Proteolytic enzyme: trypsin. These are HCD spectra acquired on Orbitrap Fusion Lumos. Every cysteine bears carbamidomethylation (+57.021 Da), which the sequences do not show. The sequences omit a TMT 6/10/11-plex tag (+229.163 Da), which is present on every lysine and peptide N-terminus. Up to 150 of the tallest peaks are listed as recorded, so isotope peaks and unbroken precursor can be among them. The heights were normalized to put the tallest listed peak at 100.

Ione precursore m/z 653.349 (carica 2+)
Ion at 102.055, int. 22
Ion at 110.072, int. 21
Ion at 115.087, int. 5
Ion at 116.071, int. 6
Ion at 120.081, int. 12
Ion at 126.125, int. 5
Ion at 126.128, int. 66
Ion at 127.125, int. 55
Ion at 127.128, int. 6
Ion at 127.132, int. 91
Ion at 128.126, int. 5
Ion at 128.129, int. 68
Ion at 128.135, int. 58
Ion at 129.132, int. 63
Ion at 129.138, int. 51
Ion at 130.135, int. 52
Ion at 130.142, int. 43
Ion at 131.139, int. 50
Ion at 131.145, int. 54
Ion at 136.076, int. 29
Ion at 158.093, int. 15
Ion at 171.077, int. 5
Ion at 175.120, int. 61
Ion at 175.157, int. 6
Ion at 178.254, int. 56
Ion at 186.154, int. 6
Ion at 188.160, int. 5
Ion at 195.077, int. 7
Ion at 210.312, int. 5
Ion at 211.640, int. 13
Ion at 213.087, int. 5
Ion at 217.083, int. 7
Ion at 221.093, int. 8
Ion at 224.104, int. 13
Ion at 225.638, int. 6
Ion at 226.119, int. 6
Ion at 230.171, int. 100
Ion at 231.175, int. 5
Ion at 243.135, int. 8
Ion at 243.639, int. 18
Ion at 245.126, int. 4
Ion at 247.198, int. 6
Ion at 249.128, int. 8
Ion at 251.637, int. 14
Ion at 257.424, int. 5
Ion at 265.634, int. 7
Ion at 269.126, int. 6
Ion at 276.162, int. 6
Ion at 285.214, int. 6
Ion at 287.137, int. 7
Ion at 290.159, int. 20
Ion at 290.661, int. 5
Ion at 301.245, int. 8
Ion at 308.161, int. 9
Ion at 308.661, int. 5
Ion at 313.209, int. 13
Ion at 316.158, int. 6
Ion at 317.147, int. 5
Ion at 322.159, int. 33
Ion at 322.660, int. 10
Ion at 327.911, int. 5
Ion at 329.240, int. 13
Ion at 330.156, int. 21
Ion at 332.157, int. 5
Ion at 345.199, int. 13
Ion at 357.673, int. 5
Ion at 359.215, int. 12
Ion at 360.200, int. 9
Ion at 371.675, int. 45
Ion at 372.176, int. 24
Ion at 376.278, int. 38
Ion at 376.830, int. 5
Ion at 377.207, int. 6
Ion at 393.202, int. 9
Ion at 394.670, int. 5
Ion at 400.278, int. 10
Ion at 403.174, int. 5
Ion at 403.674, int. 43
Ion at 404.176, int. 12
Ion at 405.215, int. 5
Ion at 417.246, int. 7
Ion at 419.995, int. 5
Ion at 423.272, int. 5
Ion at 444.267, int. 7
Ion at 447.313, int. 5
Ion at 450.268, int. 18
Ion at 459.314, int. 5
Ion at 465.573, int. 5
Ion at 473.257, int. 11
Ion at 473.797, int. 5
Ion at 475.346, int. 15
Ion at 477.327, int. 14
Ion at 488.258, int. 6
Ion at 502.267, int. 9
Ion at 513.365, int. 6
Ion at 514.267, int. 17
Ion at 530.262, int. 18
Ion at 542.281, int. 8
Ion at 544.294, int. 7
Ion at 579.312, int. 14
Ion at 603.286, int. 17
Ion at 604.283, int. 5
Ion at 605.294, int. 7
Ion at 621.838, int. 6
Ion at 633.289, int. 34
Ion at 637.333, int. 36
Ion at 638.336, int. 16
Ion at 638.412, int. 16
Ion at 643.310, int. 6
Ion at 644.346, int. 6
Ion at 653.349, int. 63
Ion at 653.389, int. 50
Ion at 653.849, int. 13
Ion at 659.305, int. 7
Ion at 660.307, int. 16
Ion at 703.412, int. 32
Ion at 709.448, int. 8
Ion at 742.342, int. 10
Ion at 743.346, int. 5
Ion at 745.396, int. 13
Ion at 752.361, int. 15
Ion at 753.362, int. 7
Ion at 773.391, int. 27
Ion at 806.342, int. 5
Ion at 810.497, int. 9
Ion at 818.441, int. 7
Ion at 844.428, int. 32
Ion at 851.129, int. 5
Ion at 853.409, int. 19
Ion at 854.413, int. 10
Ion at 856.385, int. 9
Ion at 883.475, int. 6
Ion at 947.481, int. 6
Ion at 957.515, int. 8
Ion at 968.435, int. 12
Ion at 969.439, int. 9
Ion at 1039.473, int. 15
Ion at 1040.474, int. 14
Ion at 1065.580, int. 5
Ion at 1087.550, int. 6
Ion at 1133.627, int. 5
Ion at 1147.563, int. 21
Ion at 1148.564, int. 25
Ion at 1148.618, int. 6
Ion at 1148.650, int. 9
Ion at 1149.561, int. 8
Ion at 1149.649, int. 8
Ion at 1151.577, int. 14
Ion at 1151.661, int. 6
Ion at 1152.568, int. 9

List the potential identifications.
  EEDGLALSSR, 99%

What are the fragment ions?
Imm-E at 102.055, reporter ion at 126.125, reporter ion at 126.128, reporter ion at 127.125, reporter ion at 127.128, reporter ion at 127.132, reporter ion at 128.126, reporter ion at 128.129, reporter ion at 128.135, reporter ion at 129.132, reporter ion at 129.138, reporter ion at 130.135, reporter ion at 130.142, reporter ion at 131.139, reporter ion at 131.145, y1-NH3 at 158.093, y1 at 175.120, tag ion at 230.171, tag ion+i at 231.175, y2-NH3 at 245.126, y3-NH3 at 332.157, b1 at 359.215, b2 at 488.258, b3 at 603.286, prec-H2O²⁺ at 644.346, prec²⁺ at 653.349, prec²⁺+i at 653.849, b4 at 660.307, y7 at 703.412, a5 at 745.396, b5 at 773.391, y8 at 818.441, b6 at 844.428, y9 at 947.481, b7 at 957.515